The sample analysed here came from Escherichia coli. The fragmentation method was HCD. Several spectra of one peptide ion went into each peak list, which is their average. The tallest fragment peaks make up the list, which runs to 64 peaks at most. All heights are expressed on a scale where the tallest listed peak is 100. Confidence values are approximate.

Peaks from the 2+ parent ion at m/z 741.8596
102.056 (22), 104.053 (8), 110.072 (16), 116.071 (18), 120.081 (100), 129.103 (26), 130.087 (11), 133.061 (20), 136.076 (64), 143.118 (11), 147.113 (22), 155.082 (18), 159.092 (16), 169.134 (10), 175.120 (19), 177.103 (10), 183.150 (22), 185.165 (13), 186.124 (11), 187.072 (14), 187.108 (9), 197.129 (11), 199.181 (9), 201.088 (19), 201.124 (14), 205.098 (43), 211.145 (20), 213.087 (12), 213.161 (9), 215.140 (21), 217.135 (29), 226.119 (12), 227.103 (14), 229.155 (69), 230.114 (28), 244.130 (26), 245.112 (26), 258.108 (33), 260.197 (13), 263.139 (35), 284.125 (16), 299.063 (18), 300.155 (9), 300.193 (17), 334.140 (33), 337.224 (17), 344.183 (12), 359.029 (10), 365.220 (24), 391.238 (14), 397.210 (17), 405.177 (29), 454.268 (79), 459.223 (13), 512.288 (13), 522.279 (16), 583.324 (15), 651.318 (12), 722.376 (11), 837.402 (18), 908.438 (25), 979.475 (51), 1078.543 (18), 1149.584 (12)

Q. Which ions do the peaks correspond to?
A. 102.056 is imm E; 104.053 is imm M; 120.081 is imm F; 129.103 is y1-H2O; 130.087 is y1-NH3; 147.113 is y1; 159.092 is imm W; 177.103 is a2; 205.098 is b2; 258.108 is internal-GEA; 260.197 is y2; 300.155 is internal-EAV; 334.140 is b3; 391.238 is y3; 405.177 is b4; 522.279 is y4; 651.318 is y5; 837.402 is y6; 908.438 is y7; 979.475 is y8; 1078.543 is y9; 1149.584 is y10

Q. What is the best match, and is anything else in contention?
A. FGEAVAAWEMMLK
Certainty: 99%
Next best: none in contention